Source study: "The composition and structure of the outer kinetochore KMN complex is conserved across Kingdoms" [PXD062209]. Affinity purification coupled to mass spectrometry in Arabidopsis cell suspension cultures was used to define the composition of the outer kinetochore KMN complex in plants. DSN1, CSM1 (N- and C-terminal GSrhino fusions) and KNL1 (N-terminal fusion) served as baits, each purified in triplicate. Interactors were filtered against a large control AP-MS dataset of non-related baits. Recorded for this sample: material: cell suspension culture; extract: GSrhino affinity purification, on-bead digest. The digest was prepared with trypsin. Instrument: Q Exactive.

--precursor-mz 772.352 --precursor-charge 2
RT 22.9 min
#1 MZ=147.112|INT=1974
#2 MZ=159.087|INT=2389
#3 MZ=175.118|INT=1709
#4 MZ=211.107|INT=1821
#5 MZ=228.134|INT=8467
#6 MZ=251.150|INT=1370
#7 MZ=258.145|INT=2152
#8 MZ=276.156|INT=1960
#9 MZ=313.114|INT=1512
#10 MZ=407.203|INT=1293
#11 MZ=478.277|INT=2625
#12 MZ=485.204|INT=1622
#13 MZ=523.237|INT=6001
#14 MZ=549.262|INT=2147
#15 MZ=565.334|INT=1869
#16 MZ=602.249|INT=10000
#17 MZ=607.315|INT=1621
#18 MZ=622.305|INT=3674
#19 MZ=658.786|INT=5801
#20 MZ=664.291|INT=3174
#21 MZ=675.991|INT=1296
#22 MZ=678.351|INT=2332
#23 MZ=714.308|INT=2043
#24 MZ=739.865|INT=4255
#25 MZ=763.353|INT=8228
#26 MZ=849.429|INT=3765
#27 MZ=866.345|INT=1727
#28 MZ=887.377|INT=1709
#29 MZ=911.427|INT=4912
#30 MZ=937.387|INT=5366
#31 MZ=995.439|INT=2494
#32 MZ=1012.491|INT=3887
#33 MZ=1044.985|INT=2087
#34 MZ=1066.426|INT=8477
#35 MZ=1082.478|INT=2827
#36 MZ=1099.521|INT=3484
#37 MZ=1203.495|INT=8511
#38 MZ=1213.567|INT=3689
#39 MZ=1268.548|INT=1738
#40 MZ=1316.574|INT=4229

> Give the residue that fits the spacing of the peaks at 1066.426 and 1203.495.
Observed 137.069, residue mass 137.059, matched to histidine (H).

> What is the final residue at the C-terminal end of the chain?
Residue: lysine (K).

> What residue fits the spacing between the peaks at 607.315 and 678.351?
Between the peaks lies a gap of 71.036, matching alanine (A), for which the residue mass is 71.037.

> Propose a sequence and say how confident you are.
VQIHEASDDSWEK
Chance of being right: 0.99

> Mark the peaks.
* 602.249 = y10 2+
* 1203.495 = y10
* 1066.426 = y9
* 228.134 = b2
* 763.353 = p-H2O 2+
* 658.786 = y11 2+
* 937.387 = y8
* 1316.574 = y11
* 664.291 = y5
* 1082.478 = b10
* 478.277 = b4
* 995.439 = b9
* 678.351 = b6
* 258.145 = y2-H2O
* 549.262 = y4
* 714.308 = y12-NH3 2+
* 147.112 = y1
* 276.156 = y2
* 211.107 = b2-NH3
* 1268.548 = b11
* 866.345 = y7
* 607.315 = b5
* 251.150 = internal-IH

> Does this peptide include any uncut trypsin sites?
No missed sites.